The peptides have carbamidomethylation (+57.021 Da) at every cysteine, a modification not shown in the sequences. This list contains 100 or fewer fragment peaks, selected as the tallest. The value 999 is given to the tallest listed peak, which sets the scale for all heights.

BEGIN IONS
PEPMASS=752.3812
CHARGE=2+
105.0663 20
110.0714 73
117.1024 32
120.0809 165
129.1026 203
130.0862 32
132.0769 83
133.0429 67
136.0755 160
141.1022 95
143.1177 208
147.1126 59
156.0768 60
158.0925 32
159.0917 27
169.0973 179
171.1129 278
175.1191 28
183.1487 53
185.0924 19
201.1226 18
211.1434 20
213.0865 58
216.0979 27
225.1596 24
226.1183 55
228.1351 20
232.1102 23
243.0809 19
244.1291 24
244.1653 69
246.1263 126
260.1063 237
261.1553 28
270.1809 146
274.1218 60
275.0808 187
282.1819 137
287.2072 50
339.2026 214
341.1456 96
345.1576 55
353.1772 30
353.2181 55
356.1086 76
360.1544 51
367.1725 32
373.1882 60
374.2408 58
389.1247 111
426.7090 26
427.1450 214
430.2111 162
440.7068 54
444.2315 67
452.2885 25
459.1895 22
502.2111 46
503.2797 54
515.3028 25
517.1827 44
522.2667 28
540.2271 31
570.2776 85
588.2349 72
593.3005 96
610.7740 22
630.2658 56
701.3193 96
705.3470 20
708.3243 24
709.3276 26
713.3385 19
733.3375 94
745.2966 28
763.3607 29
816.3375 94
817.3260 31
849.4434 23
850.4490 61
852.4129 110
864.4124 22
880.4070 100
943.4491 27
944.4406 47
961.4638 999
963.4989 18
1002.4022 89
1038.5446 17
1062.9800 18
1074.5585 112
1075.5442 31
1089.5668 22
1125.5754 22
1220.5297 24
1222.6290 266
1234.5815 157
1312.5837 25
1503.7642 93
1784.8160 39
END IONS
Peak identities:
mz,ion
129.1026,y1-H2O
130.0862,y1-NH3
133.0429,imm(C(cam))
143.1177,a2
147.1126,y1
171.1129,b2
244.1291,y2-NH3
261.1553,y2
270.1809,b3
373.1882,internal VCI
374.2408,y3
430.2111,b4
459.1895,internal PTME
503.2797,y4
588.2349,internal PTMEE
701.3193,internal PTMEEL
763.3607,y6
864.4124,y7
943.4491,y8-H2O
944.4406,y8-NH3
961.4638,y8
1074.5585,y9
1234.5815,y10
Sequences that fit:
#1 AVVCIPTMEELNK (0.99)
Modified residues: only the fixed ones | Precursor mass error: +0.4 ppm | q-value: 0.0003 | Protein match: B30.2/SPRY domain-containing protein (NEMVEDRAFT_v1g130825, A7ST89) | Order taken from the database: A1-V2, M8-E9

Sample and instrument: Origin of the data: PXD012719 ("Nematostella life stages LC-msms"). The sample was obtained from Nematostella vectensis. Proteins were digested with trypsin. Measurements were performed with Q Exactive as the instrument. Note that fragments of known charge are reported as if singly charged.